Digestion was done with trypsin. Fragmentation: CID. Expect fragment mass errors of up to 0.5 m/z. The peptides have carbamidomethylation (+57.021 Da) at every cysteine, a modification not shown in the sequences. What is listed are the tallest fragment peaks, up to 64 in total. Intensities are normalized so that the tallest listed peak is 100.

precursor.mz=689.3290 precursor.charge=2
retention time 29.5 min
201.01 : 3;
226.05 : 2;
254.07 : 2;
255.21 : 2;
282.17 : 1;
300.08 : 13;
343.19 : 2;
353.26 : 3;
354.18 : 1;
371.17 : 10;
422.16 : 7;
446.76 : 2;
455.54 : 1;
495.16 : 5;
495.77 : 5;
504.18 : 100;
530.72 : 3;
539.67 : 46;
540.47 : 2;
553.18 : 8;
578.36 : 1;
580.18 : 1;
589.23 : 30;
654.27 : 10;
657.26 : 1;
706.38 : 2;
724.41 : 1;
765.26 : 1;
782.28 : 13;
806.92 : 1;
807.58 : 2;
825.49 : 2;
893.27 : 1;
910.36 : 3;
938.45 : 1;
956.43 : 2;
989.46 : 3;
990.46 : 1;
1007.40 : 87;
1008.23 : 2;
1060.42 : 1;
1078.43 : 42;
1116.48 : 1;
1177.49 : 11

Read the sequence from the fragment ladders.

From precursor m/z 689.3290 and charge 2+, the neutral mass comes to 1376.643 Da.

y series (read from the C-terminus; start 19.018, water plus a proton):
y? 422.16: +403.14 = a stretch of undetermined residues
y? 553.18: +131.02 = M
y? 654.27: +101.09 = T
y? 782.28: +128.01 = K/Q
y? 910.36: +128.08 = K/Q
y? 1007.40: +97.04 = P
y? 1078.43: +71.03 = A
y? 1177.49: +99.06 = V
Delta mass, final y ion to intact peptide (MH+): 200.16 = a mass that would fit A + E, or L/I + S, or T + V

b ladder as read from the N-terminus, with a proton (1.007) as the base:
b2 201.01: +200.00 = a mass that would fit A + E, or L/I + S, or T + V
b3 300.08: +99.07 = V
b4 371.17: +71.09 = A
b? 956.43: +585.26 = a stretch of undetermined residues
b? 1116.48: +160.05 = C(+57.02)
MH+ less water exceeds the last b ion by 243.16, corresponding to a mass that would fit D + K/Q, or E + N, or G + W, or R + S

Putting the steps together: <gap 200.00>VAP(K/Q)(K/Q)TMC<gap 243.16>. This is not a full sequence.

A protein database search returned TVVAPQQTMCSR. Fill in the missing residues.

Gap 200.00 -> TV (200.116)
Gap 243.16 -> SR (243.133)
Calculated mass 1376.654 Da; observed 1376.643 Da.

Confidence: almost certain
Assignments: 201.01 b_2, 300.08 b_3, 353.26 b_4-H2O, 371.17 b_4, 422.16 y_3, 446.76 y_7-H2O²⁺, 495.16 y_8-H2O²⁺, 504.18 y_8²⁺, 530.72 y_9-H2O²⁺, 539.67 y_9²⁺, 553.18 y_4, 589.23 y_10²⁺, 654.27 y_5, 706.38 b_7-H2O, 782.28 y_6, 910.36 y_7, 938.45 b_9-H2O, 956.43 b_9, 989.46 y_8-H2O, 1007.40 y_8, 1008.23 y_8 13C, 1078.43 y_9, 1116.48 b_10, 1177.49 y_10